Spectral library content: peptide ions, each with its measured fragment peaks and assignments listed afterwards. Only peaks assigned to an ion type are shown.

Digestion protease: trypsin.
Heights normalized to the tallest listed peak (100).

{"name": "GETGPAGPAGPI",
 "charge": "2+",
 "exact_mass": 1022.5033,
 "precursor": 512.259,
 "peak_list": {"187.075": [29, "b(2)"], "226.118": [15, "internal GPA"], "229.153": [100, "y(2)"], "283.141": [11, "internal GPAG"], "286.176": [35, "y(3)"], "454.259": [24, "y(5)"], "495.219": [12, "b(6)-H2O"], "552.240": [13, "b(7)-H2O"], "570.251": [9, "b(7)"], "679.375": [12, "y(8)"], "736.396": [10, "y(9)"], "777.353": [26, "b(10)-H2O"], "795.361": [21, "b(10)"]}}
Chance of being right: 99%